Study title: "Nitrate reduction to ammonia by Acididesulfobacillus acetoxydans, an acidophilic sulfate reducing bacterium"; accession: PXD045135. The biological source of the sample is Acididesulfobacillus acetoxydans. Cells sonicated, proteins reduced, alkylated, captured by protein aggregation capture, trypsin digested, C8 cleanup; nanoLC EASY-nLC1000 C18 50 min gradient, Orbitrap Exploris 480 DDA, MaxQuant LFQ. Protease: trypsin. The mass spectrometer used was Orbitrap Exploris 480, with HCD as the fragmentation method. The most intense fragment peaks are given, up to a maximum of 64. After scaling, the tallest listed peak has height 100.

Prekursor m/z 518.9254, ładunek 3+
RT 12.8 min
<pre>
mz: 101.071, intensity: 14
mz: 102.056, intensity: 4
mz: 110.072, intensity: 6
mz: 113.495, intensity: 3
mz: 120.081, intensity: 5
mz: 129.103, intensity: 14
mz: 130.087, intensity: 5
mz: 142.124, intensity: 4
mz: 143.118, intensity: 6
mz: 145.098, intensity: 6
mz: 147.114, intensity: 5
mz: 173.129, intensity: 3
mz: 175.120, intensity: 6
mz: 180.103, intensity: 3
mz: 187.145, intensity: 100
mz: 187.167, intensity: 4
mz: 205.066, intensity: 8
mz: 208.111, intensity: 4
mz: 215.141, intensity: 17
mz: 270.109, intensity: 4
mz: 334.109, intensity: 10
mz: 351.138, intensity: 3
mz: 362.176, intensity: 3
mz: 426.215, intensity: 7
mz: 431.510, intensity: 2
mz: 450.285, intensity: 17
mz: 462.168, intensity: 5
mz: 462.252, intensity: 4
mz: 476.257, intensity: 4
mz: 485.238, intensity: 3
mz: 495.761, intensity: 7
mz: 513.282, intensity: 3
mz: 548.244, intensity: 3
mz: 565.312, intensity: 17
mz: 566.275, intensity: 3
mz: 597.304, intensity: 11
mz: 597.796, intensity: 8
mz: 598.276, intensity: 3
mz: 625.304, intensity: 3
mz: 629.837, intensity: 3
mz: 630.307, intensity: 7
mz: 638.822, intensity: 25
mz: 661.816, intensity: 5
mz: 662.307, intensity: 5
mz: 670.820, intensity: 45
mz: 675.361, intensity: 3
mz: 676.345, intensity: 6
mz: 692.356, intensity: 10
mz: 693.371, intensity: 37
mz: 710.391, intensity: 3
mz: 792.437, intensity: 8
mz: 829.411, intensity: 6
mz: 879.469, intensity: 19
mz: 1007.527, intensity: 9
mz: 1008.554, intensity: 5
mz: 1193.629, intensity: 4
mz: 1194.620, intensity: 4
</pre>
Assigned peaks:
  101.071 imm Q
  102.056 imm E
  120.081 imm F
  129.103 y1-H2O
  130.087 y1-NH3
  147.114 y1
  187.145 a2
  205.066 int. M[Oxidation]G
  215.141 b2
  334.109 int. M[Oxidation]GE
  362.176 b3
  450.285 y3
  462.168 int. M[Oxidation]GEQ
  495.761 y8-NH3 2+
  548.244 b5
  565.312 y4
  597.304 y10 2+
  638.822 y11-CH4SO 2+
  661.816 y11-H2O 2+
  662.307 y11-NH3 2+
  670.820 y11 2+
  675.361 y5-H2O
  676.345 y5-NH3
  693.371 y5
  792.437 y6
  879.469 y7
  1007.527 y8
ID: TIM[Oxidation]GEQSVQDFRK (99%)
Monoisotopic mass: 1553.7508 Da | Cleavages seen: 9 of 12 | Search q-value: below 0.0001 | Source protein: Arsenite methyltransferase (DEACI_2790, A0A8S0Y0Q8) | Protein positions: 167-179 | Precursor neutral mass: 1553.754 Da | Order taken from the database: T1-I2, G4-E5, F11-R12